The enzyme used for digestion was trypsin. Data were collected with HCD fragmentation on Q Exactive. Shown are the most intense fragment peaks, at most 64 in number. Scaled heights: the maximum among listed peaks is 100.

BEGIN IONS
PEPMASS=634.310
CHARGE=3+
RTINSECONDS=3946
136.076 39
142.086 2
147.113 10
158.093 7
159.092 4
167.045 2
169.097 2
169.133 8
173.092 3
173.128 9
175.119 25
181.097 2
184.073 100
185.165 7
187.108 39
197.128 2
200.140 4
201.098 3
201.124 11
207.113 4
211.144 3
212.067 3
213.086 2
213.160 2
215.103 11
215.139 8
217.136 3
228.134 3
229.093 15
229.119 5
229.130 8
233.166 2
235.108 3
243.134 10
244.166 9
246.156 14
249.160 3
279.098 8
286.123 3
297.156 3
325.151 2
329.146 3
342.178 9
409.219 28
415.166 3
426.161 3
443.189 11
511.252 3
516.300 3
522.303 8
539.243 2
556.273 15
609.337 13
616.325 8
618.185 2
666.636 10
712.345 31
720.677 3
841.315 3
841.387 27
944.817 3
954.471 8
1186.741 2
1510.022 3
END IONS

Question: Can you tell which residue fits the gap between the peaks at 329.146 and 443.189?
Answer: A residue mass of 114.043, that of asparagine (N), matches the observed gap of 114.043.

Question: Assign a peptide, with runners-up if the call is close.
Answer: DVNNIYDILECSLYAR (99%)

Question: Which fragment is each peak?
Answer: 187.108: a2, 136.076: Y immonium, 712.345: y6, 409.219: y3, 841.387: y7, 175.119: y1, 556.273: b5, 229.093: internal NN, 246.156: y2, 609.337: y5, 215.103: b2, 201.124: internal SL, 443.189: b4, 243.134: internal LE, 342.178: internal NNI, 173.128: internal SL-CO, 522.303: y4, 279.098: internal YD, 215.139: internal LE-CO, 954.471: y8, 229.130: y2-NH3, 158.093: y1-NH3, 229.119: internal DI, 207.113: internal YA-CO, 200.140: internal NI-CO, 329.146: b3, 228.134: internal NI, 235.108: internal YA, 201.098: internal NN-CO, 426.161: b4-NH3, 539.243: b5-NH3

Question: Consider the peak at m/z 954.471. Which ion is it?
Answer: The ion y8 accounts for m/z 954.471: the last 8 residues (LECSLYAR), charge 1+.